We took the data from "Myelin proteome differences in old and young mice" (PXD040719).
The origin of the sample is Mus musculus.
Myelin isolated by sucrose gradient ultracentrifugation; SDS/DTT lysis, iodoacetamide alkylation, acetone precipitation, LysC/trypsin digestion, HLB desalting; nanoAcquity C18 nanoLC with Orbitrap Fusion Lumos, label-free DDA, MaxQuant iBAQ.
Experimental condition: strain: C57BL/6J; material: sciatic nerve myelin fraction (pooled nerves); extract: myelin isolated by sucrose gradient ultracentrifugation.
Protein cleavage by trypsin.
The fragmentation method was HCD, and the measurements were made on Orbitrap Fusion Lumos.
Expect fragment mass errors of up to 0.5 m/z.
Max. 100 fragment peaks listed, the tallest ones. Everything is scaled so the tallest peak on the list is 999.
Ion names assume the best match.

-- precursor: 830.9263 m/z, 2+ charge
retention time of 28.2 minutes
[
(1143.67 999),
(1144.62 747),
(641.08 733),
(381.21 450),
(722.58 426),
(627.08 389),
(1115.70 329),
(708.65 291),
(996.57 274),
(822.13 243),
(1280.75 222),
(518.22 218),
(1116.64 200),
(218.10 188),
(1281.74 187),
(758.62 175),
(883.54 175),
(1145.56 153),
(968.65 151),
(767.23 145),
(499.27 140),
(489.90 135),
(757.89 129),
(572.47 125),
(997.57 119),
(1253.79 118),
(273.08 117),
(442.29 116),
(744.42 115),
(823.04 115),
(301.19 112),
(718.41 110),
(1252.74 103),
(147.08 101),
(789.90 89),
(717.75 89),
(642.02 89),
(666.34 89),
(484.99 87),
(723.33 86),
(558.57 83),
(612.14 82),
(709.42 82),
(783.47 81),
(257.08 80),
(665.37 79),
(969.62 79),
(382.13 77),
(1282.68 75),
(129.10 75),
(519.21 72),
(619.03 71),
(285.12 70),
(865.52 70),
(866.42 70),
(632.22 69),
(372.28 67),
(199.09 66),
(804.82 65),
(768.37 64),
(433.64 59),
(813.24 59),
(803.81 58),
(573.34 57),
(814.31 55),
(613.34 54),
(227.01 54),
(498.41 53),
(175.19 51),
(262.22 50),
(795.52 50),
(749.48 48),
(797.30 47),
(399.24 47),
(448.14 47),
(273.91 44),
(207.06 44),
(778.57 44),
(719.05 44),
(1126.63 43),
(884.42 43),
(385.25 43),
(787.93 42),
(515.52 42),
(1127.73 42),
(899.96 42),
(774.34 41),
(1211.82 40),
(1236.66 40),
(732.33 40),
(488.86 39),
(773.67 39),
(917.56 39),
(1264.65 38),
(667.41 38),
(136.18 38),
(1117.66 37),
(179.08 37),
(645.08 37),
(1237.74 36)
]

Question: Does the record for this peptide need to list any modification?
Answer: No, there is none to report.

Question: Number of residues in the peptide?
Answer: The peptide is 15 residues long.

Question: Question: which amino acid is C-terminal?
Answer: K, lysine.

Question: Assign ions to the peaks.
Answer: y1 +K at 147.08; y2 +A at 218.10; y3 +Y at 381.21; y4 +H at 518.22; b2 +PE at 227.01; b6 at 612.14; b9 +AIS at 883.54; b9^2 at 442.29; b10 +I at 996.57; b11 +F at 1143.67; b11^2 at 572.47; b12 +H at 1280.75; b12^2 at 641.08; b13^2 +Y at 722.58; b14^2 +A at 757.89; y1-18 at 129.10; b7-17 at 666.34; b11-17 at 1126.63; a2 at 199.09; a12 at 1252.74; y8^2 or b10-18^2 at 489.90; p-18^2 at 822.13; immonium Y at 136.18; y3 13C at 382.13; y4 13C at 519.21; b7-17 13C at 667.41; b9 13C at 884.42; b10 13C at 997.57; b11 13C at 1144.62; b12 13C at 1281.74

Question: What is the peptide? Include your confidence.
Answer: PEGGRDAISIFHYAK
Estimated confidence: almost certain